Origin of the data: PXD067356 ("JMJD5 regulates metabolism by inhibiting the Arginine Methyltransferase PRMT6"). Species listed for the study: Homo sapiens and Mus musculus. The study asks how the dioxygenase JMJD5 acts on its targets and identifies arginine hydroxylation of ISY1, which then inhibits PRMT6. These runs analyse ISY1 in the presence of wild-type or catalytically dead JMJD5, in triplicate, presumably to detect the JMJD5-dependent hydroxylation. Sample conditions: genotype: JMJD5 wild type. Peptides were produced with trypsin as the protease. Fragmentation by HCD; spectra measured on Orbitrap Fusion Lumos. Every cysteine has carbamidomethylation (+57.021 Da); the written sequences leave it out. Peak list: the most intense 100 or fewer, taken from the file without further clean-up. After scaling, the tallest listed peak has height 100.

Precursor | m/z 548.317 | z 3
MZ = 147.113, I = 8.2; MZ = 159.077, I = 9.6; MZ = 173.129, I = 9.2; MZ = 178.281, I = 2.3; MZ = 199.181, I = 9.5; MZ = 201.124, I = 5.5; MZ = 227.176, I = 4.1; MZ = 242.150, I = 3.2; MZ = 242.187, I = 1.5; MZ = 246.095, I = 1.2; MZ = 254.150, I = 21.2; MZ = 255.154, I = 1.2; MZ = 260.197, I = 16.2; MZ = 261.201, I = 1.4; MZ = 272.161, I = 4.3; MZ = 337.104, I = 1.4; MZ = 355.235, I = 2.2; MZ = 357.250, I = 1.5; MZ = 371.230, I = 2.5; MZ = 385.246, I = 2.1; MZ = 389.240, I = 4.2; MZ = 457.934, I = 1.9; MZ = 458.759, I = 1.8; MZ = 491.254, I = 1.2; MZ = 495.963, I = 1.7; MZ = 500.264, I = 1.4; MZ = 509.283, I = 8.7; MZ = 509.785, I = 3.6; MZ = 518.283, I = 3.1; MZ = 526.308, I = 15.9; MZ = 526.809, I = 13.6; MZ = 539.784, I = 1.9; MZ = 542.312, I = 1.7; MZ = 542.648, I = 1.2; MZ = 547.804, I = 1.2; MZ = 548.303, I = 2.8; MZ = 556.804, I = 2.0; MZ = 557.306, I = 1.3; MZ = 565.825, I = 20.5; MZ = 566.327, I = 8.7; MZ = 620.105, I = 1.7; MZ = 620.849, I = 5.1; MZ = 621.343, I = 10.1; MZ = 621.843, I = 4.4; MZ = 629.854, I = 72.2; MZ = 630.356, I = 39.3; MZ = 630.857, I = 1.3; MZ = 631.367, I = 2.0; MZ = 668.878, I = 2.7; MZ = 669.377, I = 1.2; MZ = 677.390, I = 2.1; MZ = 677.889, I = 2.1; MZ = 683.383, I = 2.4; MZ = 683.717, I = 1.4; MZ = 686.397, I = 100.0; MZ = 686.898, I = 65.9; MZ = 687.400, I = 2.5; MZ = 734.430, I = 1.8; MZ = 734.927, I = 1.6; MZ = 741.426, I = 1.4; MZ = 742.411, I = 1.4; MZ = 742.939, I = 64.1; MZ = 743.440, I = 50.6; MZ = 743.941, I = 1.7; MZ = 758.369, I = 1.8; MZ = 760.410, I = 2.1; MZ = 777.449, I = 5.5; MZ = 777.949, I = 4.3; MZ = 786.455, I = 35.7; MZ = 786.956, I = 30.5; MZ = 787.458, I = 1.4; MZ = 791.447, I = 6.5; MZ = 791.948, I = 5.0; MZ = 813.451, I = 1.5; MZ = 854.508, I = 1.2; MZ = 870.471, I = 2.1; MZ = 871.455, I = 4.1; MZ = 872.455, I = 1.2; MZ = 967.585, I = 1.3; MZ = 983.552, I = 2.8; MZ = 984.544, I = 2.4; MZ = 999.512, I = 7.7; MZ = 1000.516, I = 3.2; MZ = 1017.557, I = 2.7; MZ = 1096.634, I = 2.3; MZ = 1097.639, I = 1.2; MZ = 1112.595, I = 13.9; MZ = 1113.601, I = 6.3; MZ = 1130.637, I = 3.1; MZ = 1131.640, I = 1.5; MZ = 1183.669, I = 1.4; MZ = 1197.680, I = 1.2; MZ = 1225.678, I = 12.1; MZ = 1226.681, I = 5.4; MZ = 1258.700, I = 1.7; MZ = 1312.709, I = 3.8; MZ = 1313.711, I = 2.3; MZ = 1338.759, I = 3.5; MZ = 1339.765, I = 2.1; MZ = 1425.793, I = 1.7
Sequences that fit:
* ASLLQLTRELEELK (confident, 99%)
Calculated monoisotopic mass: 1641.9301 Da
Share of listed intensity explained: 81%
Bonds covered: 13 of 13
Neutral mass: 1641.929 Da
Ion assignments:
y11²⁺ 686.397
y10²⁺ 629.854
y11²⁺+i 686.898
y12²⁺ 742.939
y12²⁺+i 743.440
y10²⁺+i 630.356
y13²⁺ 786.455
y13²⁺+i 786.956
b3-H2O 254.150
y9²⁺ 565.825
y2 260.197
y10-NH3²⁺ 621.343
b2 159.077
int(LL-CO) 199.181
int(SL-CO) 173.129
y9²⁺+i 566.327
y8²⁺ 509.283
y1 147.113
int(SL) 201.124
y13-H2O²⁺ 777.449
y10-H2O²⁺ 620.849
y10-NH3²⁺+i 621.843
b3 272.161
y13-H2O²⁺+i 777.949
y3 389.240
int(LL) 227.176
y8²⁺+i 509.785
int(LQ) 242.150
y9 1130.637
y4 518.283
y8 1017.557
y3-H2O 371.230
y11²⁺+2i 687.400
int(LLQ) 355.235
y11-NH3²⁺ 677.889
b4 385.246
y11-H2O²⁺ 677.390
y6 760.410
y5 631.367
y11³⁺ 457.934
y7²⁺ 458.759
y12-NH3²⁺ 734.430
p-H2O³⁺ 542.312
y12²⁺+2i 743.941
y10 1258.700
y12-NH3²⁺+i 734.927
y9+i 1131.640
y2-H2O 242.187
a4 357.250
y2+i 261.201
y13²⁺+2i 787.458
y10²⁺+2i 630.857
b3-H2O+i 255.154
p-H2O³⁺+i 542.648